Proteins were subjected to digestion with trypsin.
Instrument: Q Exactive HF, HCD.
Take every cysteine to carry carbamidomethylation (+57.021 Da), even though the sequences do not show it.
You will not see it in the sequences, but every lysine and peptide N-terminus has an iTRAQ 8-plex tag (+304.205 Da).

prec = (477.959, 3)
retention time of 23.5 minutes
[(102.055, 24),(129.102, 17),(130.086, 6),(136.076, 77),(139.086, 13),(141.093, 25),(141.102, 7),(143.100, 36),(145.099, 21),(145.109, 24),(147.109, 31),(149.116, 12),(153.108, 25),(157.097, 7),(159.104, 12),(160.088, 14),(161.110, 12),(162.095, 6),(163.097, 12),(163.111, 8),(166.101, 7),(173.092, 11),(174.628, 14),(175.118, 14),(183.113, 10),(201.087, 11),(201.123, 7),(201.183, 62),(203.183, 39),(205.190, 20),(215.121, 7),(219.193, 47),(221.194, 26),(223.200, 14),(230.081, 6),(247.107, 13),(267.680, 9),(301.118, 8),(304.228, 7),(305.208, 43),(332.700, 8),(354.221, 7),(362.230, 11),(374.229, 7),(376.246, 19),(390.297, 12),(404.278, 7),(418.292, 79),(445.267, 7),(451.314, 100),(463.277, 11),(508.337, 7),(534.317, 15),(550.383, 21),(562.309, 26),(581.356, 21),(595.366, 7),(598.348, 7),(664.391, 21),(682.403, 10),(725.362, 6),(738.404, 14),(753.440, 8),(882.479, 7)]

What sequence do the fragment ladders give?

The precursor ion at m/z 477.959 carries charge 3+, so its neutral mass is 1430.855 Da.

Reading from the N-terminal end, the b series starts at a proton (1.007):
b1 418.292: +417.285 = L/I with the terminal +304.21
b2 581.356: +163.064 = Y
b3 682.403: +101.047 = T
b4 753.440: +71.037 = A
b5 882.479: +129.039 = E
Step from the final b ion to the whole peptide (MH+ - H2O): 531.37 = perhaps K(+304.21) + V (order unknown)

Together the steps give LYTAE[gap 531.37], with each open stretch written as its mass. L = Leu or Ile.

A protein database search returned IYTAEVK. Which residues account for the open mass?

The gap of 531.37 is VK(+304.21), calculated 531.369.
The peptide's calculated mass is 1430.859 Da.

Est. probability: 0.99
Peak annotations:
mz,ion
102.055,imm E
136.076,imm Y
305.208,cleaved tag
390.297,a1
418.292,b1
451.314,y1
550.383,y2
581.356,b2
664.391,b3-H2O
682.403,b3
753.440,b4
882.479,b5